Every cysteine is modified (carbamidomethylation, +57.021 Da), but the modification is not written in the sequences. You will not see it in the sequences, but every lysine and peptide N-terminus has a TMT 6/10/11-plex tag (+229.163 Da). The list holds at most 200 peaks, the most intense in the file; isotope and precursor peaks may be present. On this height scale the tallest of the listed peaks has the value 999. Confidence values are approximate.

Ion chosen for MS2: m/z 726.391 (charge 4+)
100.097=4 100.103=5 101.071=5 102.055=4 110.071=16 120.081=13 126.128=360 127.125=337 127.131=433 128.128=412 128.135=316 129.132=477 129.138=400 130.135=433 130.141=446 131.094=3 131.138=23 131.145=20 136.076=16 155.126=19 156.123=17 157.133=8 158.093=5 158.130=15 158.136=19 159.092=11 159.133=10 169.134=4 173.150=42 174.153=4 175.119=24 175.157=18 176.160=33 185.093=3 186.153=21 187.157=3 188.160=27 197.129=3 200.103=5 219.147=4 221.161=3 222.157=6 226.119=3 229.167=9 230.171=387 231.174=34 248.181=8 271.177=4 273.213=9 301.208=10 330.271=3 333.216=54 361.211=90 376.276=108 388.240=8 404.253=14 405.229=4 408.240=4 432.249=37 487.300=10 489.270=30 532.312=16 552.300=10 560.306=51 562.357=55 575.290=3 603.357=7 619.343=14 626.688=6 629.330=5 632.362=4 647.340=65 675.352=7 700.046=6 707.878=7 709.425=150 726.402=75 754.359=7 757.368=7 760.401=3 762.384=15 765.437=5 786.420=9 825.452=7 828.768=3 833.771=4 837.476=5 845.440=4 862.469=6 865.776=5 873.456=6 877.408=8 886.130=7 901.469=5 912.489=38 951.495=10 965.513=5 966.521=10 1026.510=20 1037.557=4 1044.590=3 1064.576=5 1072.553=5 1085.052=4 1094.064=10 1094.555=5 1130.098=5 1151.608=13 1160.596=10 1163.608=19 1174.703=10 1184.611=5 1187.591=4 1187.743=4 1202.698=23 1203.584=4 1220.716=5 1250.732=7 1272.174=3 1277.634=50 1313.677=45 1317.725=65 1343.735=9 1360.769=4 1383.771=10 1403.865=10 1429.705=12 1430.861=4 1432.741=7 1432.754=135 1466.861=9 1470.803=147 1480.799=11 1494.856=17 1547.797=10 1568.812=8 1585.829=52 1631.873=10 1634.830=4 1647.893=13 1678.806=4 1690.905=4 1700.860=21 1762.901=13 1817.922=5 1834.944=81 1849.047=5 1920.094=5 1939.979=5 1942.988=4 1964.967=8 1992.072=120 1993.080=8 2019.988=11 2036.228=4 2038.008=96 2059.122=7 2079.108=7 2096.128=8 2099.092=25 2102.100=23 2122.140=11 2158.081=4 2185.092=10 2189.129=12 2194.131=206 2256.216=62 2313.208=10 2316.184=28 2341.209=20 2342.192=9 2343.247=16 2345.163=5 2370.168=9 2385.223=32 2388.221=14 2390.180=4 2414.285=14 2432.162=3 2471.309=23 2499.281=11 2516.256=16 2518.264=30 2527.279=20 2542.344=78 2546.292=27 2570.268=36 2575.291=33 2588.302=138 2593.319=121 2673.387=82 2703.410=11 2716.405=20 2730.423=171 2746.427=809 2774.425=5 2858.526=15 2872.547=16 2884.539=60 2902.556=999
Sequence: MAGASPTKDDSKDSDFWK
Confidence: near certain
Bonds covered: 16 of 17; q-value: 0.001; Source protein: Protein OS-9 (OS9, Q13438); Position in protein: 296-313; Stretches of unproven order: P6-T7
Explained peaks: 2902.556 prec, 129.132 reporter, 130.141 reporter, 127.131 reporter, 130.135 reporter, 128.128 reporter, 129.138 reporter, 230.171 tag ion, 126.128 reporter, 127.125 reporter, 128.135 reporter, 2194.131 b15, 709.425 y3, 1470.803 y8, 1432.754 b10, 1992.072 b13, 376.276 y1, 361.211 b1, 2542.344 y17, 647.340 b5, 1317.725 b9, 2256.216 y13, 562.357 y2, 333.216 a1, 1585.829 y9, 560.306 b4, 432.249 b2, 231.174 tag ion isotope, 489.270 b3, 131.138 reporter, 1202.698 b8, 2471.309 y16, 1700.860 y10, 2341.209 b16, 1026.510 y6, 2527.279 b17, 131.145 reporter, 1163.608 y14-NH3++, 532.312 a4, 2343.247 y14, 619.343 a5, 404.253 a2, 2414.285 y15, 120.081 imm F, 159.092 imm W, 2499.281 a17, 1174.703 a8, 1383.771 y7, 2313.208 a16, 786.420 internal PTKDD, 1993.080 b13 isotope, 1568.812 y9-NH3, 675.352 internal KDDS, 707.878 b10-H2O++, 2079.108 b14, 873.456 internal PTKDDS, 200.103 internal AGA, 629.330 b5-H2O, 845.440 b7, 760.401 b11++

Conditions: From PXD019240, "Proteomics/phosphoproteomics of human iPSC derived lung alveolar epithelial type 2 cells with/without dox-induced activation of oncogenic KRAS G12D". Species sampled: Homo sapiens. Recorded for this sample: strain: iPSC line with NKX2-1 GFP and SFTPC tdTomato reporters; material: iPSC-derived alveolar epithelial type 2 cells; genotype: doxycycline-inducible KRAS G12D in AAVS1; extract: whole proteome; tmt mix: doxycycline vs vehicle. The peptides come from proteins digested with trypsin. Acquisition was done on Q Exactive HF-X. Fragment peaks have been charge-reduced to 1+ wherever their charge could be determined.